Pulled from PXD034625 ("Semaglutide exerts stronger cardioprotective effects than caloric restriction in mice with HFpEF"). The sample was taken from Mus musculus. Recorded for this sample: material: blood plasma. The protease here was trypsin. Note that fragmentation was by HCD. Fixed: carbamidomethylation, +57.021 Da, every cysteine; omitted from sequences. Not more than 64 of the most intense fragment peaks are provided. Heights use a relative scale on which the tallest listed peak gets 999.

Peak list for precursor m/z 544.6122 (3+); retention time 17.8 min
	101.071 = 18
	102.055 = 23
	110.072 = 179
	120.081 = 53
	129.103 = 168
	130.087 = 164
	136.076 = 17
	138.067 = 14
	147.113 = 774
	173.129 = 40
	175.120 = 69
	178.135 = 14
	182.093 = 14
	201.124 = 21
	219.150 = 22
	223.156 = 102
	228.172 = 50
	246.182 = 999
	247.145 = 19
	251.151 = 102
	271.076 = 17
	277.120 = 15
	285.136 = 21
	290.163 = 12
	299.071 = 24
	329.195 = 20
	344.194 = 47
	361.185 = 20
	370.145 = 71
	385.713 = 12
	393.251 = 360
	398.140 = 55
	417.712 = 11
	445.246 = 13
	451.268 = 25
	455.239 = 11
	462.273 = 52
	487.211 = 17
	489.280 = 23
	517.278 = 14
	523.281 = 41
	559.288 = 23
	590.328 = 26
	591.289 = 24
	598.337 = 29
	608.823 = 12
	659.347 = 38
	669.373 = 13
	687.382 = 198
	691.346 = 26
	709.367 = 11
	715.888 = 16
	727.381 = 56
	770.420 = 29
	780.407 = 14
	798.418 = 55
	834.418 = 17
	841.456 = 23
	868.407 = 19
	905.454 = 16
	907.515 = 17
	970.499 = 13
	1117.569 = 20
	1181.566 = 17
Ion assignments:
y1	175.120
y3	361.185
y4	489.280
y5	590.328
y6	687.382
y6++	344.194
y7	834.418
y7++	417.712
y8	905.454
y10	1181.566
y10++	591.289
y12++	691.346
b2	251.151
b4	451.268
b5	598.337
b6	727.381
b7	798.418
y6-H2O	669.373
y7-CH4SO++	385.713
y8-CH4SO	841.456
y9-CH4SO	970.499
y10-CH4SO	1117.569
y10-CH4SO++	559.288
y12-CH4SO++	659.347
b6-H2O	709.367
b7-H2O	780.407
a2	223.156
a7	770.420
precursor-CH4SO+++	523.281
E immonium	102.055
H immonium	110.072
F immonium	120.081
Matches:
#1 HLTVFEAM(ox)PTKADR: 99%
Mods: oxidation on M8
Calculated monoisotopic mass: 1630.8137 Da
Backbone bonds with an ion: 10 of 13
From protein: Inhibitor of carbonic anhydrase (Inhca, Q9DBD0)
Protein positions: 226-239
Species: Mus musculus